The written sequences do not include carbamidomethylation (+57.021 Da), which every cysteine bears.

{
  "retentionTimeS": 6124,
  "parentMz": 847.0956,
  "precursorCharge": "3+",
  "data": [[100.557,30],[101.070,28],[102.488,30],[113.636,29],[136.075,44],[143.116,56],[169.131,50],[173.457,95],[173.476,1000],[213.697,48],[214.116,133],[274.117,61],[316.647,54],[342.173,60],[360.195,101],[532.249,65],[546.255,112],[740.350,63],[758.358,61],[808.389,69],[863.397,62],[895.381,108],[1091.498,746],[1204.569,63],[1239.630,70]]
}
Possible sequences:
1. [+43.0058]-GLQSDTLYTVTLIPVYAEGDGQR | low
Annotation: imm(Q) = 101.07; imm(Y) = 136.08; b2 = 214.12; b3 = 342.17; y3 = 360.20; y10++ = 546.26; b7-H2O = 740.35; b7 = 758.36; y8 = 895.38; y10 = 1091.50; b11-H2O = 1204.57

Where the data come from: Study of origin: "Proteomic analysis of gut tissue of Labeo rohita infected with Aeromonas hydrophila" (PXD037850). Source species: Labeo rohita. SDS lysis, FASP trypsin digestion, C18 tip cleanup; 1 ug peptides on Easy-nLC 1200 with Orbitrap Fusion, 120 min gradient, DDA, label-free quantification. Conditions of this sample: material: intestine tissue; treatment: vehicle (PBS injection); time: 48 hours post infection. Protease: trypsin. Run on Orbitrap Fusion, fragmented with HCD.